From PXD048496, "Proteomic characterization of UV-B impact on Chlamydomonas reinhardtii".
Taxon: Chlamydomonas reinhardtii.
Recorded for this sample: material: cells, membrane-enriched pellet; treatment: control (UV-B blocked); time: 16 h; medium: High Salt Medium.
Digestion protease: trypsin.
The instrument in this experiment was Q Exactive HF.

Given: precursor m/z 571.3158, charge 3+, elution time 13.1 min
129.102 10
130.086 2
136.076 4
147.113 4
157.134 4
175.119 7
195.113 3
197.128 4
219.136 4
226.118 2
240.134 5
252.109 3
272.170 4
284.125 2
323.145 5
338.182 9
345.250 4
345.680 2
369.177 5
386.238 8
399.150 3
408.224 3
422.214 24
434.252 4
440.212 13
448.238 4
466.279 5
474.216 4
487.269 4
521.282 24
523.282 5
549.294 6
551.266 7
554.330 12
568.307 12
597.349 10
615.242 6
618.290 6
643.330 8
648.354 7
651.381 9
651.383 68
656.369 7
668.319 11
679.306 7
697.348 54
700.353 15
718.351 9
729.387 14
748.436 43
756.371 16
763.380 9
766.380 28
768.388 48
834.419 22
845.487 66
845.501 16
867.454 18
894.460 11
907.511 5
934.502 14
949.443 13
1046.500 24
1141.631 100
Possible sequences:
1. KEAPAAEAVPPPPAPAAK - secure, 99%
Elemental formula: C78H126N20O23
Explained intensity: 42%
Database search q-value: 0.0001
From protein: GYF domain-containing protein (CHLRE_09g396326v5, A0A2K3DEK7)
Residues: 1091-1108
Observed mass: 1710.926 Da
Marked peaks: y1-18 (129.102); y1-17 (130.086); y1 (147.113); b2-18 (240.134); internal EAPA (369.177); y4 (386.238); b4-18 (408.224); internal PAAEA (440.212); y6 (554.330); b6 (568.307); y7 (651.383); b7 (697.348); y8 (748.436); b8 (768.388); y9 (845.487); b9 (867.454)
Probable co-eluting peptide: NHAVVM[+15.9949]PDADVDSTVK (3+), giving b2 (252.109); b3 (323.145); b4 (422.214); b5 (521.282); y6 (648.354); b6 (668.319); y7 (763.380); y8 (834.419); y9 (949.443); y10 (1046.500)